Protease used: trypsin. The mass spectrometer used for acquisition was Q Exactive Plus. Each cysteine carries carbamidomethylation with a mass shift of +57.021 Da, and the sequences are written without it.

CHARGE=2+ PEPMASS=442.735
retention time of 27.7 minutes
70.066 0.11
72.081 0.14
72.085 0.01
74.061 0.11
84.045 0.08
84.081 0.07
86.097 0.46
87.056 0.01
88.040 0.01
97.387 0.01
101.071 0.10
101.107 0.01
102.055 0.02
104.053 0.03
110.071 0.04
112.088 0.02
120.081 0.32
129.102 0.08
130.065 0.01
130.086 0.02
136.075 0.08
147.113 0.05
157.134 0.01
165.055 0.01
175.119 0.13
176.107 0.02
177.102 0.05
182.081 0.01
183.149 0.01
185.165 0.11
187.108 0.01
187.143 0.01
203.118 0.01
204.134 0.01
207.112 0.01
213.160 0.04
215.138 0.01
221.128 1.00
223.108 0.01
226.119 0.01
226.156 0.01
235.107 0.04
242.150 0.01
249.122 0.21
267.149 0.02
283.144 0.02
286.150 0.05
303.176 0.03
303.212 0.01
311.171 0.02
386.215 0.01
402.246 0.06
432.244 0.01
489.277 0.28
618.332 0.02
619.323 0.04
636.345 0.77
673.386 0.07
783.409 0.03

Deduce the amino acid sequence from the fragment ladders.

Neutral precursor mass: 883.455 Da, from m/z 442.735 at charge 2+.

The y series is read from the C-terminus and starts from water plus a proton (19.018):
y1 175.119: +156.101 = R
y2 303.176: +128.057 = Q
y3 402.246: +99.070 = V
y4 489.277: +87.031 = S
y5 636.345: +147.068 = F
y6 783.409: +147.064 = F
Last y ion to MH+: 101.05 = T

Sequence matched: TFFSVQR (theoretical mass 883.455 Da).

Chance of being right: 0.99
Annotated peaks: 175.119: y1, 303.176: y2, 402.246: y3, 489.277: y4, 636.345: y5, 783.409: y6, 249.122: b2, 286.150: y2-NH3, 618.332: y5-H2O, 619.323: y5-NH3, 74.061: a1, 221.128: a2, 187.108: internal-SV, 207.112: internal-FS-CO, 235.107: internal-FS, 72.081: immonium V, 84.045: immonium Q-NH3, 101.071: immonium Q, 112.088: immonium R-NH3, 120.081: immonium F